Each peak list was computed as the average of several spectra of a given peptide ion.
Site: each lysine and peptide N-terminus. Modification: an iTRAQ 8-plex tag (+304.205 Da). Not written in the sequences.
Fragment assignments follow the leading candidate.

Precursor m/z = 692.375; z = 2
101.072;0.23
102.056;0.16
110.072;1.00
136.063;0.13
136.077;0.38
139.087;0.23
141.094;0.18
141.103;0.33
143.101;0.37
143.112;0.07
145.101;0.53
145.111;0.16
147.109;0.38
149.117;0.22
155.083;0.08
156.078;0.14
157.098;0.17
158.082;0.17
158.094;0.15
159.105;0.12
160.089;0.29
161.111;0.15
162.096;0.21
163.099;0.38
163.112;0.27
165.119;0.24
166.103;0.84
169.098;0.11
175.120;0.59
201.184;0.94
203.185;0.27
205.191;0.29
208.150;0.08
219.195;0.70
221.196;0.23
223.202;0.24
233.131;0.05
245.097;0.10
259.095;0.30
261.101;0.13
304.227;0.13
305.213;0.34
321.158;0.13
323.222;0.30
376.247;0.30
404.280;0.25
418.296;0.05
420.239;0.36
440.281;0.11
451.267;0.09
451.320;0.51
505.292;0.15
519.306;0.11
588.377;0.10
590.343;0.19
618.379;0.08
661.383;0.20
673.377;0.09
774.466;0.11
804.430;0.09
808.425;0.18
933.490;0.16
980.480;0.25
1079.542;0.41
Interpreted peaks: 175.120 = y1 +R; 451.267 = y3 +IY; 808.425 = y6 +DIE; 980.480 = y8 +GD; 404.280 = b1 +V; 804.430 = b5; 933.490 = b6 +E; 158.094 = y1-NH3; 321.158 = y2-NH3; 102.056 = E immonium; 136.077 = Y immonium; 305.213 = cleaved tag
Best hit: VGDDIEIYR
Estimated confidence: good, 90%
Calculated monoisotopic mass: 1382.7348 Da | Intensity explained: 17% | From protein: Methionine synthase (metH, P13009) | Position in protein: 1007-1015 | Species: Escherichia coli | Order not shown by the fragments: G2-D3, D4-I5, I7-Y8

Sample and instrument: The sample comes from Escherichia coli. Tandem mass spectra were obtained by HCD.